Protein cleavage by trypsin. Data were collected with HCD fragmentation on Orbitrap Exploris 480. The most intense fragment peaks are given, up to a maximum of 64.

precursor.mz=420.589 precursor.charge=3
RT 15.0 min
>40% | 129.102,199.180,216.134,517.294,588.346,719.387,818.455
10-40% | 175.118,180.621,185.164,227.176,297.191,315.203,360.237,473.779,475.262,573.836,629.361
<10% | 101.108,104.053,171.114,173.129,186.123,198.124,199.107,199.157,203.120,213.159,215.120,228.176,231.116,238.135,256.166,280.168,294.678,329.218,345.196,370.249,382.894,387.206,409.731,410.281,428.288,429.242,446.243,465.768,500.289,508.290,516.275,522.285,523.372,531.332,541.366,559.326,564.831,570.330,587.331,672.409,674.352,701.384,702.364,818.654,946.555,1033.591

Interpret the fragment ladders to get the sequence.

The precursor's neutral mass is 1258.745 Da, given m/z 420.589 and charge 3+.

In the y series, reading runs from the C-terminus and begins at water plus a proton (19.018):
y1 175.118: +156.100 = R
y3 360.237: +185.119 = a gap that may be G + K (this step gives no order)
y4 475.262: +115.025 = D
y5 588.346: +113.084 = L/I
y6 719.387: +131.041 = M
y7 818.455: +99.068 = V
y8 946.555: +128.100 = K
y9 1033.591: +87.036 = S
Last y ion to whole peptide (MH+): 226.16 = maybe L/I + L/I

b ions, from the N-terminus, starting at a proton (1.007):
b2 227.176: +226.169 = maybe L/I + L/I
b? 541.366: +314.190 = a gap that may be K + W (this step gives no order)
b? 672.409: +131.043 = M

What the steps support is <gap 226.169>SKVMLD<gap 185.119>R; they leave the rest open. L = Leu or Ile.

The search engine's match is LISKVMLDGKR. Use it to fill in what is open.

Gap 226.169 -> LI (226.168)
Gap 185.119 -> GK (185.116)
Peptide mass: 1258.743 Da (calculated).

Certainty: confident, 99%
What each peak is:
101.108	K immonium
104.053	M immonium
175.118	y1
180.621	y3++
186.123	GK internal
198.124	SK-H2O internal
199.180	a2
203.120	VM-CO internal
216.134	SK internal
227.176	b2
231.116	VM internal
238.135	y4++
294.678	y5++
297.191	SKV-H2O internal
315.203	SKV internal
329.218	ISK internal
345.196	y9+++
360.237	y3
382.894	y10+++
409.731	y7++
428.288	ISKV internal
446.243	SKVM internal
473.779	y8++
475.262	y4
508.290	y9-H2O++
517.294	y9++
541.366	b5
564.831	y10-H2O++
570.330	y5-H2O
573.836	y10++
588.346	y5
672.409	b6
702.364	y6-NH3
719.387	y6
818.455	y7
946.555	y8
1033.591	y9